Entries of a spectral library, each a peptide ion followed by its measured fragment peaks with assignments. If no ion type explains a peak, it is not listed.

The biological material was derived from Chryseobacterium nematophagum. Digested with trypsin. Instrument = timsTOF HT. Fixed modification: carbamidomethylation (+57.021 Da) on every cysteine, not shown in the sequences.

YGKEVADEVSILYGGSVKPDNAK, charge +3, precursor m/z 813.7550
2276.177 Th, 35 y(22)
2219.147 Th, 21 y(21)
2201.117 Th, 13 y(21)-H2O
2091.076 Th, 48 y(20)
1962.023 Th, 45 y(19)
1862.957 Th, 100 y(18)
1791.910 Th, 18 y(17)
1547.859 Th, 11 y(15)
1448.776 Th, 15 y(14)
1304.679 Th, 21 b(12)
1248.669 Th, 11 y(12)
1191.600 Th, 17 b(11)
1173.581 Th, 14 b(11)-H2O
1163.602 Th, 10 a(11)
1135.579 Th, 59 y(11)
1078.507 Th, 21 b(10)
1060.500 Th, 26 b(10)-H2O
991.468 Th, 16 b(9)
972.512 Th, 65 y(10)
931.984 Th, 23 y(18)++
915.493 Th, 19 y(9)
892.396 Th, 9 b(8)
858.469 Th, 12 y(8)
807.754 Th, 11 p-H2O+++
763.372 Th, 13 b(7)
672.370 Th, 10 y(6)
648.335 Th, 24 b(6)
577.293 Th, 19 b(5)
568.793 Th, 17 y(11)++ isotope
568.291 Th, 15 y(11)++
544.271 Th, 51 y(5)
478.231 Th, 18 b(4)
349.187 Th, 8 b(3)
ID confidence: 99%